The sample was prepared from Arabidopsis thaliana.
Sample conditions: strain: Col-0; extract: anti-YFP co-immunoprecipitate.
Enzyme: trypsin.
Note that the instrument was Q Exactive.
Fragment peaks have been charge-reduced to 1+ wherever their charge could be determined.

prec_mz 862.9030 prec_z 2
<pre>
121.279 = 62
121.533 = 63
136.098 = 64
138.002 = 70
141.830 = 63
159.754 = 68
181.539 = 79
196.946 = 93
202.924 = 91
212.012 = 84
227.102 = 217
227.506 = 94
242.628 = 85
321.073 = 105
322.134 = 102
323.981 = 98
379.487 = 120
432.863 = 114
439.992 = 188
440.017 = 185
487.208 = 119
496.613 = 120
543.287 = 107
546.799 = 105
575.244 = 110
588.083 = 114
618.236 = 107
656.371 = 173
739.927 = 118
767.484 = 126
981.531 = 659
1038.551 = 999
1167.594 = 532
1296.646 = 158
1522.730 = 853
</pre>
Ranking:
- DSPEEEGPVELPEAAR 0.90
PTMs: none; Chemical formula: C72H113N19O30; Monoisotopic mass: 1723.7901 Da; Precursor mass error: +0.8 ppm; Explained intensity: 57%; Bond coverage: 7 of 15; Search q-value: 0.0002; Measured neutral mass: 1723.791 Da; Order taken from the database: D1-S2, P3-E4, P8-E10, P12-R16
Ion assignments:
<pre>
121.279 = 62 "unassigned"
121.533 = 63 "unassigned"
136.098 = 64 "unassigned"
138.002 = 70 "unassigned"
141.830 = 63 "unassigned"
159.754 = 68 "unassigned"
181.539 = 79 "unassigned"
196.946 = 93 "unassigned"
202.924 = 91 "unassigned"
212.012 = 84 "unassigned"
227.102 = 217 "PE internal"
227.506 = 94 "unassigned"
242.628 = 85 "unassigned"
321.073 = 105 "unassigned"
322.134 = 102 "unassigned"
323.981 = 98 "unassigned"
379.487 = 120 "unassigned"
432.863 = 114 "unassigned"
439.992 = 188 "unassigned"
440.017 = 185 "unassigned"
487.208 = 119 "unassigned"
496.613 = 120 "unassigned"
543.287 = 107 "y(5)"
546.799 = 105 "unassigned"
575.244 = 110 "unassigned"
588.083 = 114 "unassigned"
618.236 = 107 "unassigned"
656.371 = 173 "y(6)"
739.927 = 118 "unassigned"
767.484 = 126 "unassigned"
981.531 = 659 "y(9)"
1038.551 = 999 "y(10)"
1167.594 = 532 "y(11)"
1296.646 = 158 "y(12)"
1522.730 = 853 "y(14)"
</pre>